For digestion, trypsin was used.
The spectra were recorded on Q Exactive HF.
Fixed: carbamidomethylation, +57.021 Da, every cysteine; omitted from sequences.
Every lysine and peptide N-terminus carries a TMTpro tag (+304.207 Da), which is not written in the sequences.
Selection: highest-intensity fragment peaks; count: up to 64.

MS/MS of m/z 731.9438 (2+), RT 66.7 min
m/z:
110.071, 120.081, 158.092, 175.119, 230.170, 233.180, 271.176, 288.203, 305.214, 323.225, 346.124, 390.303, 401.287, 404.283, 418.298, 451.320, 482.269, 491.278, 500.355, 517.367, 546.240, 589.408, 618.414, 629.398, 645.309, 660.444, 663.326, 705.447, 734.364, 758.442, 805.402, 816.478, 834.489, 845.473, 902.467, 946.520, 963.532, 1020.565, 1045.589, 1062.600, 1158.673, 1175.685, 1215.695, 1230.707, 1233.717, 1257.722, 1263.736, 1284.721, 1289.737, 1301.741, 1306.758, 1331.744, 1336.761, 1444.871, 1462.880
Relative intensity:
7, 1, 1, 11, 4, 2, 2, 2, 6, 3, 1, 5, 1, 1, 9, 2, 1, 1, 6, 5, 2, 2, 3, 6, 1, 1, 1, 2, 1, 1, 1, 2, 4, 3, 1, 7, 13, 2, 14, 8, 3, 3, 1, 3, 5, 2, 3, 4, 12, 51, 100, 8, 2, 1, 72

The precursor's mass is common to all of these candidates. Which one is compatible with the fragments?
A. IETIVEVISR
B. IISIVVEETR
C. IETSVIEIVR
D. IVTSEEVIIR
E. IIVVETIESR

IVTSEEVIIR, labeled D.

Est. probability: 99%
Assignments: 175.119: y1, 288.203: y2, 401.287: y3, 500.355: y4, 629.398: y5, 758.442: y6, 845.473: y7, 946.520: y8, 1045.589: y9, 418.298: b1, 517.367: b2, 618.414: b3, 705.447: b4, 834.489: b5, 963.532: b6, 1062.600: b7, 1175.685: b8, 158.092: y1-NH3, 271.176: y2-NH3, 816.478: b5-H2O, 390.303: a1, 1462.880: precursor, 346.124: int. SEE, 305.214: intact tag